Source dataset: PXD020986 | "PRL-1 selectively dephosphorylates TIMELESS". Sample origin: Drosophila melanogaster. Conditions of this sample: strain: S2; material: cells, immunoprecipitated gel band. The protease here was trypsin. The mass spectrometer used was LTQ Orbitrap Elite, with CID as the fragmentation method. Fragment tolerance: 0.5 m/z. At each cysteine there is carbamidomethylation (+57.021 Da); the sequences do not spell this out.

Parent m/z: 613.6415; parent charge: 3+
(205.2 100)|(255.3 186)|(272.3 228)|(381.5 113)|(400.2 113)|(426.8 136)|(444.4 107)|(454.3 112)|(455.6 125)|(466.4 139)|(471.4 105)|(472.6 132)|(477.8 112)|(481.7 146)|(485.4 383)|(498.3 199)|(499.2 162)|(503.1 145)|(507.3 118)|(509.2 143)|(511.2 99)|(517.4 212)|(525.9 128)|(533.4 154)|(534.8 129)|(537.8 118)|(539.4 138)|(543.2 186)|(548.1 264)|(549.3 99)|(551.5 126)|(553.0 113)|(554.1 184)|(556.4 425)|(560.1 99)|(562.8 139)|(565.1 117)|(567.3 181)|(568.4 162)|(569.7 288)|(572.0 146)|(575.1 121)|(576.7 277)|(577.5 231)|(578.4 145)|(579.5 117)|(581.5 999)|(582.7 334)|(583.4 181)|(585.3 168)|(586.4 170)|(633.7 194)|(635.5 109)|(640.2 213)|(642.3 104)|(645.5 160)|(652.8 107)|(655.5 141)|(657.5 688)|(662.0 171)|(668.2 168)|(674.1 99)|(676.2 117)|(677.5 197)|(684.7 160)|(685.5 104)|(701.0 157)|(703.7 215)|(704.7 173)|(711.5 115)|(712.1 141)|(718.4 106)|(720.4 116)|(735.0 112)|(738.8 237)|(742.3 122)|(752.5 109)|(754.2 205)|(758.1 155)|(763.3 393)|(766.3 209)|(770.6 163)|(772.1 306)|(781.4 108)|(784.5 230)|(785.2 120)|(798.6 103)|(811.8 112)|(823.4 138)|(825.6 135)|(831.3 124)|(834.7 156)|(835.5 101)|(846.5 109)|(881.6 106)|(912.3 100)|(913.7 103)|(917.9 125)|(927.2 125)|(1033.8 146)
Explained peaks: y2 +PR = 272.3, y4 +NV = 485.4, y5 +A = 556.4, y6 +T = 657.5, y7 +L = 770.6, b14 2+ = 735.0, b15 2+ +V = 784.5, y5-NH3 = 539.4, y7-H2O = 752.5, y15-H2O 2+ = 772.1
Peptide candidates:
  YDSSATELTTLTANVPR (90%)
Modified residues: none
Monoisotopic mass: 1837.9058 Da
Precursor error: -1.7 ppm
Source protein: Secretory 16, isoform I (Sec16, X2JEM2)
Residues: 1515-1531
Measured neutral mass: 1837.903 Da
Order taken from the database: Y1-T10, P16-R17